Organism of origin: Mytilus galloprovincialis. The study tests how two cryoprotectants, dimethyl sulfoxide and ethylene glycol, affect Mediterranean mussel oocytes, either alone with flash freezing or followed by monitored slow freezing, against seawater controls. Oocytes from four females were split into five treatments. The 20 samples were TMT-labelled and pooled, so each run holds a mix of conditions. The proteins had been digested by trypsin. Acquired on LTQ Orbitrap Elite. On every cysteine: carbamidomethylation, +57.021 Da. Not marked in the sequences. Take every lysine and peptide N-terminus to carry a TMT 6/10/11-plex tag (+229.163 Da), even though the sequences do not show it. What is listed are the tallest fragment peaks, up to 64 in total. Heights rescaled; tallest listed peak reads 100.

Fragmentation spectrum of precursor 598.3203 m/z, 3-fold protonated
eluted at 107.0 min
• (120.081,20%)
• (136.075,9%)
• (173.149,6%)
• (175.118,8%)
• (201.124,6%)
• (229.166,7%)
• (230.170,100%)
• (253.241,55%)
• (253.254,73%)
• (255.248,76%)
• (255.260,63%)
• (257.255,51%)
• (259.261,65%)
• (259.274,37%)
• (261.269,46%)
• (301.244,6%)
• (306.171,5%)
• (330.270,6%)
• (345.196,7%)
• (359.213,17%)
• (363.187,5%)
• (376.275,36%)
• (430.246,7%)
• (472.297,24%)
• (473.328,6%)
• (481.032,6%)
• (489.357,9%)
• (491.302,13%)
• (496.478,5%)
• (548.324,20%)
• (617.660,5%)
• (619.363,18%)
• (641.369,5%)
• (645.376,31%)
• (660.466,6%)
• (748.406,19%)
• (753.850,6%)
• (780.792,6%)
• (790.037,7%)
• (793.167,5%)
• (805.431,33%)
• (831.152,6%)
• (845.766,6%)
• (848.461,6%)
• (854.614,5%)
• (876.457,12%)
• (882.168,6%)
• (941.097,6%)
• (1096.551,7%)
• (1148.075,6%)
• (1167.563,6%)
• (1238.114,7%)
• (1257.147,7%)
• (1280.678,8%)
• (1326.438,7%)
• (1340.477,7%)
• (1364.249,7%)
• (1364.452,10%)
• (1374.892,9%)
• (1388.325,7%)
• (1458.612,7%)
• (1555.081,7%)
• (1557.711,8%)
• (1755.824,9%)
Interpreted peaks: y_1 = 376.28, y_2 = 491.30, y_3 = 548.32, y_4 = 645.38, b_1 = 359.21, b_2 = 472.30, b_3 = 619.36, b_4 = 748.41, b_5 = 805.43, b_6 = 876.46, Imm-F = 120.08, whole tag = 230.17
Possible peptides:
* ELFEGAGTNPGDK (secure)
Formula: C73[13C]8H127N17[15N]2O26 | Calculated monoisotopic mass: 1791.9409 Da | Error: -1.0 ppm | Explained intensity: 31% | Backbone bonds with an ion: 10 of 12 | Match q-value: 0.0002 | From protein: V-type proton ATPase subunit (MGAL_10B042945, A0A8B6G7D2) | Residues: 276-288 | Species: Mytilus galloprovincialis | Precursor neutral mass: 1791.939 Da | Order not shown by the fragments: G7-N9